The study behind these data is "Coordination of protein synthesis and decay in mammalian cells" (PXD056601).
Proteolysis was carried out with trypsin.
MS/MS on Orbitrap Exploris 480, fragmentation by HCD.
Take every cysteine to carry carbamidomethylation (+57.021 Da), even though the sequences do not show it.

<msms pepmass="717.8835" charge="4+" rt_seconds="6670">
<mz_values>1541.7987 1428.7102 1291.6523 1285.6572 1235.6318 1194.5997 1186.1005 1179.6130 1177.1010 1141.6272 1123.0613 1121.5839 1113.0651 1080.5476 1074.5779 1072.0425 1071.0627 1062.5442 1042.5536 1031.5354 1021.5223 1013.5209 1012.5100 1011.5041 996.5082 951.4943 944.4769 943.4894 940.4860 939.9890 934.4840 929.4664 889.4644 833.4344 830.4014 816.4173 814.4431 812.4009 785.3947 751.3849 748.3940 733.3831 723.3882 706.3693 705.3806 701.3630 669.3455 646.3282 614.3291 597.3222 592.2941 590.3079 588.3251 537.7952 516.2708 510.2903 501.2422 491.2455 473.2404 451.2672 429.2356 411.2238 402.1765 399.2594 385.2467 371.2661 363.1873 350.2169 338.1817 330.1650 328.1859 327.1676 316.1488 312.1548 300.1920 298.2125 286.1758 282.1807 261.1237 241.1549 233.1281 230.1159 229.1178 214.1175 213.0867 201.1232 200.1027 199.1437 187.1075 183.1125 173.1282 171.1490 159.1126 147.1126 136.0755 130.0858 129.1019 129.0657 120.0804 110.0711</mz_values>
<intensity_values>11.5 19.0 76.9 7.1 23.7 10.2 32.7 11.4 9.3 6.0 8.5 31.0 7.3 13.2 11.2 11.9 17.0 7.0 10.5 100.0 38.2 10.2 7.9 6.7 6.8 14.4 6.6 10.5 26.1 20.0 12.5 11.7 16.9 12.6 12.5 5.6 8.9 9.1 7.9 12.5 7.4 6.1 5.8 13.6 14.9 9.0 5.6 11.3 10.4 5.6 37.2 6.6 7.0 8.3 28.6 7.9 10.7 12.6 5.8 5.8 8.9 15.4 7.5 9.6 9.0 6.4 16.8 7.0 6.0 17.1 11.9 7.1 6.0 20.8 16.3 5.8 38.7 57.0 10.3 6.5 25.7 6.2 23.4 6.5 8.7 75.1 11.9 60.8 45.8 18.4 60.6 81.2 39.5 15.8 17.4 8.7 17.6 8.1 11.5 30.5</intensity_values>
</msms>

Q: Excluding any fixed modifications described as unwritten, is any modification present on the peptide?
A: No, nothing to report.

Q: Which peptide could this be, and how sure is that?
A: ISVVVETVYTHVLHPYPTQITQSEK, probability 0.99

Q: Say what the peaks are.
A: 1031.5354 (y9) | 171.1490 (int VV-CO) | 1291.6523 (y11) | 201.1232 (b2) | 199.1437 (int VV) | 173.1282 (a2) | 282.1807 (b3-H2O) | 187.1075 (int SV) | 159.1126 (int SV-CO) | 286.1758 (int SVV) | 1021.5223 (y17^2+) | 592.2941 (y5) | 1186.1005 (y20^2+) | 1121.5839 (y19^2+) | 110.0711 (imm(H)) | 516.2708 (y9^2+) | 940.4860 (y16^2+ iso1) | 233.1281 (int PY-CO) | 1235.6318 (y21^2+) | 229.1178 (int VE) | 312.1548 (int VET-H2O) | 939.9890 (y16^2+) | 1428.7102 (y12) | 183.1125 (b2-H2O) | 129.1019 (y1-H2O) | 136.0755 (imm(Y)) | 330.1650 (int VET) | 1071.0627 (y18^2+) | 889.4644 (y15^2+) | 363.1873 (y3) | 300.1920 (b3) | 147.1126 (y1) | 705.3806 (y6) | 833.4344 (y7) | 491.2455 (y4) | 934.4840 (y8) | 328.1859 (int VVE) | 1541.7987 (y13) | 646.3282 (y11^2+) | 501.2422 (int VYTH) | 261.1237 (int PY) | 1194.5997 (y10) | 1013.5209 (y9-H2O) | 399.2594 (b4) | 1177.1010 (y20-H2O^2+) | 385.2467 (int SVVV) | 429.2356 (int VVET) | 130.0858 (y1-NH3) | 1012.5100 (y17-H2O^2+) | 402.1765 (int YTH) | 1113.0651 (y19-NH3^2+) | 327.1676 (int PTQ) | 350.2169 (int HVL) | 1062.5442 (y18-NH3^2+) | 371.2661 (a4) | 338.1817 (int THV) | 473.2404 (y4-H2O) | 298.2125 (int VVV) | 451.2672 (int THVL) | 816.4173 (y7-NH3)

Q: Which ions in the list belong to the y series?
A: y1, y3, y4, y5, y6, y7, y8, y9, y10, y11, y12, y13, y15, y16, y17, y18, y19, y20 and y21.